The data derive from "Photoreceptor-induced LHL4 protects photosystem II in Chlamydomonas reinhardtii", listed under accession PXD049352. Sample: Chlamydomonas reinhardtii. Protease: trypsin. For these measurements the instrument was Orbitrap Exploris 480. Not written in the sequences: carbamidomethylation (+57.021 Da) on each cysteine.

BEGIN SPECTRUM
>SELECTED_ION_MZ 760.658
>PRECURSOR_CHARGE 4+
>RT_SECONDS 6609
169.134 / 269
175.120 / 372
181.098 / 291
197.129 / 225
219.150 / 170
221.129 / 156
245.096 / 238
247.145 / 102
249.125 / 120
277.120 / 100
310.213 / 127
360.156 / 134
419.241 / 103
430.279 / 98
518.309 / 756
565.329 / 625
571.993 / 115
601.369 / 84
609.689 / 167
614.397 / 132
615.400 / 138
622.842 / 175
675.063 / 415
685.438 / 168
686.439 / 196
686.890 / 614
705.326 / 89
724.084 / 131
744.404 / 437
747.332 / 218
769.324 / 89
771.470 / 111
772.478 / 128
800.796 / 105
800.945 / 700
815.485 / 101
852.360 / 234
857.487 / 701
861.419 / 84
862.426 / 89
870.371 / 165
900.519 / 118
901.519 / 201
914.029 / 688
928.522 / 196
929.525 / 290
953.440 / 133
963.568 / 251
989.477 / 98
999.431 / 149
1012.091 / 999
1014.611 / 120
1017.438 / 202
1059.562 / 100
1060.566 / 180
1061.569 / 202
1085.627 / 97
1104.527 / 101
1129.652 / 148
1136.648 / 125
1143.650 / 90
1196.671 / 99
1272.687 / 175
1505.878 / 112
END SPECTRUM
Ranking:
1. M[+15.9949]PTFFETFPVLLLDKDGIVRADVPFR [0.99]
Elemental formula: C143H219N33O38S | Calculated monoisotopic mass: 3038.5940 Da | From protein: Photosystem II CP47 reaction center protein (psbB, P37255) | Location: 359-384 | Species: Chlamydomonas reinhardtii | Measured neutral mass: 3038.603 Da | Order not fixed by the main ion series: M1-P2, T3-E6, G17-D22, P24-F25
Labelled peaks:
175.120,y1
419.241,y3
518.309,y4
1129.652,y10
565.329,y10++
622.842,y11++
686.890,y12++
744.404,y13++
800.945,y14++
857.487,y15++
571.993,y15+++
914.029,y16++
609.689,y16+++
963.568,y17++
1012.091,y18++
675.063,y18+++
1085.627,y19++
724.084,y19+++
245.096,b2
769.324,b6
870.371,b7
1017.438,b8
181.098,b2-CH4SO
705.326,b6-CH4SO
852.360,b7-H2O
953.440,b8-CH4SO
999.431,b8-H2O
169.134,int. PV-CO
197.129,int. PV
221.129,int. TF-CO
249.125,int. TF
277.120,int. FE
310.213,int. PVL